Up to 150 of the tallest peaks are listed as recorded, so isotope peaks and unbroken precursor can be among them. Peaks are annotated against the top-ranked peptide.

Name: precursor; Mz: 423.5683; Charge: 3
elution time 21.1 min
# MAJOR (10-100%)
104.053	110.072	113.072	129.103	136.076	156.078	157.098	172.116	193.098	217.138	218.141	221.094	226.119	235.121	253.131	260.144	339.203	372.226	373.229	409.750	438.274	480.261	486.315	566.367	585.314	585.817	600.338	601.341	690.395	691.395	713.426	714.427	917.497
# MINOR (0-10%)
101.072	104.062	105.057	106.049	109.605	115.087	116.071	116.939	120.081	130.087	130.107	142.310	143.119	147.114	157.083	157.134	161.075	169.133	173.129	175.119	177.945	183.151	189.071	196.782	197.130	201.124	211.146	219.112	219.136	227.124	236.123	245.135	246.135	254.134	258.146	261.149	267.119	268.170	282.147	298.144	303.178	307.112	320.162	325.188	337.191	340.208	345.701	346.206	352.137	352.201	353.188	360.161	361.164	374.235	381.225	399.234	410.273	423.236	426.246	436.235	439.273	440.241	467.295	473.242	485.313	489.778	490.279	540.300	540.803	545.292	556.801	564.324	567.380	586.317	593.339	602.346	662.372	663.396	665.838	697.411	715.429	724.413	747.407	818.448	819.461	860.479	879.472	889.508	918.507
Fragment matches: 104.053 -> immonium M, 105.057 -> immonium M 13C, 110.072 -> immonium H, 129.103 -> a2, 130.107 -> a2 13C, 136.076 -> immonium Y, 156.078 -> y1, 157.083 -> y1 13C, 157.098 -> b2, 169.133 -> int. VP-CO, 183.151 -> int. PI-CO, 193.098 -> int. GY-CO, 197.130 -> int. VP, 211.146 -> int. PI, 221.094 -> int. GY, 235.121 -> y2-H2O, 236.123 -> y2-H2O 13C, 253.131 -> y2, 254.134 -> y2 13C, 260.144 -> int. MK, 261.149 -> int. MK 13C, 320.162 -> b3, 325.188 -> int. GAVP, 339.203 -> int. PIGA, 340.208 -> int. PIGA 13C, 345.701 -> y7++, 346.206 -> y7++ 13C, 352.137 -> int. GYM, 352.201 -> y3, 409.750 -> y8++, 438.274 -> int. PIGAV, 480.261 -> y5, 556.801 -> y10++, 585.314 -> y11++, 585.817 -> y11++ 13C, 586.317 -> y11++ 13C2, 593.339 -> y6, 690.395 -> y7, 691.395 -> y7 13C, 917.497 -> b9, 918.507 -> b9 13C
Possible peptides:
1. VGYMKPIGAVPH	0.99
Elemental formula: C59H93N15O14S; Explained intensity: 57%; Bonds covered: 10 of 11; Protein match: AAA domain-containing protein (C3Y92_09495, A0A4P6HJQ3); Location: 33-44; Measured neutral mass: 1267.683 Da; Peptide ends: one end was not made by the enzyme; Stretches of unproven order: G8-A9

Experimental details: Sample conditions: material: cells; genotype: wild type; treatment: electron donor: methanol; dose: 20 mM; medium: sulfate basal medium with cobalt and vitamin B12; time: mid-exponential phase. enzyme=trypsin. Acquired on Orbitrap Exploris 480 with HCD.